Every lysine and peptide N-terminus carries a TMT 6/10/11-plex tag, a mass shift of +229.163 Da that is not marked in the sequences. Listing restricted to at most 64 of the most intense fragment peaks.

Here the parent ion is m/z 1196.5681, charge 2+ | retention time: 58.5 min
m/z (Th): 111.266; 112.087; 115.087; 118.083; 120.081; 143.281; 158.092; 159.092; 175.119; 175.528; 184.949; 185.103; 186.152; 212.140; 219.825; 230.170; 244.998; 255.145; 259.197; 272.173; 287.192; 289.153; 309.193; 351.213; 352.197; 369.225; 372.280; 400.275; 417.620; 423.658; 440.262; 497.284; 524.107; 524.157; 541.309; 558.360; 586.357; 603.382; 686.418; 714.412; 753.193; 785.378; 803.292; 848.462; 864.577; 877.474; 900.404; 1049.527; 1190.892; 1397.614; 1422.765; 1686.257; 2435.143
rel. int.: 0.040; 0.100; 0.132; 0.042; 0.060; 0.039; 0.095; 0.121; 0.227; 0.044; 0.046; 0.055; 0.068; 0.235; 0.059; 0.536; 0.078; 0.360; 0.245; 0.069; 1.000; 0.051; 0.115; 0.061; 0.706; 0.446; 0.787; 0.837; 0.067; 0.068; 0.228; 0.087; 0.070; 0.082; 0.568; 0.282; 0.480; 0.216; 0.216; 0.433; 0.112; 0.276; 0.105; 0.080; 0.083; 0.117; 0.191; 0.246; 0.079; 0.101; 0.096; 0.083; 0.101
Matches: {"GIWQYGDIQSDDEDTAPPR": "very high, 99%"}
Modifications: only the fixed ones
Chemical formula: C101[13C]4H155N26[15N]O37
Mass error: +1.5 ppm
Explained intensity: 78%
Precursor neutral mass: 2391.122 Da
Order not shown by the fragments: G6-D7, I8-D11, E13-D14
What each peak is:
  112.087 immonium R-17
  158.092 y1-17
  159.092 immonium W
  175.119 y1
  230.170 whole tag
  255.145 y2-17
  259.197 a1
  272.173 y2
  287.192 b1
  351.213 y3-18
  352.197 y3-17
  369.225 y3
  372.280 a2
  400.275 b2
  440.262 y4
  541.309 y5
  558.360 a3
  586.357 b3
  686.418 a4
  714.412 b4
  785.378 y7
  877.474 b5
  900.404 y8
  1049.527 b7

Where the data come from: Material from Lathyrus oleraceus subsp. oleraceus was analysed. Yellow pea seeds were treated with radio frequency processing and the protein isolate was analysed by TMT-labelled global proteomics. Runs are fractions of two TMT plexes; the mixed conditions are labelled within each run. Experimental condition: material: seed protein isolate. Protease for the digest: trypsin. Measured on Q Exactive (HCD).